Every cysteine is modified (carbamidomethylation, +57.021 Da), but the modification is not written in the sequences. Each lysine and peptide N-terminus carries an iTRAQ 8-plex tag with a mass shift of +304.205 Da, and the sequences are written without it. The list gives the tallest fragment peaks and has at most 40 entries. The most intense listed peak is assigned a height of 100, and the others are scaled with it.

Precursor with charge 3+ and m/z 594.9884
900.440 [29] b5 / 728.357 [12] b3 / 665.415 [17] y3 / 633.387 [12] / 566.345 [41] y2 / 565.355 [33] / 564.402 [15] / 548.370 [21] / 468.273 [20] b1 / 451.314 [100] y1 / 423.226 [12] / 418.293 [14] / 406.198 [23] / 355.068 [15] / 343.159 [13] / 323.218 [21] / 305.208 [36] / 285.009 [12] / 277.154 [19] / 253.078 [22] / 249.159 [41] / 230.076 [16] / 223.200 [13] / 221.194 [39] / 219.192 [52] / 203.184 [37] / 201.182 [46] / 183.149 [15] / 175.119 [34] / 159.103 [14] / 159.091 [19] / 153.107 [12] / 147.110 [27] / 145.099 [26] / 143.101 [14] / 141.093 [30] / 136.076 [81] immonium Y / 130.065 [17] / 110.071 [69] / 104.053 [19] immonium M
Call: YMETAFAVDK
Estimated probability: 99%
Modifications: only the fixed ones; Chemical formula: C67[13C]14H127N17[15N]2O23S; Explained intensity: 29%; Species: Penaeus vannamei; Measured neutral mass: 1781.943 Da; Order not fixed by the main ion series: M2-E3, T4-A5, F6-A7

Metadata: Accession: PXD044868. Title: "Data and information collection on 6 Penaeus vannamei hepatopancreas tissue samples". The sample comes from Penaeus vannamei. Proteolysis was carried out with trypsin. Analysis was carried out on Q Exactive HF.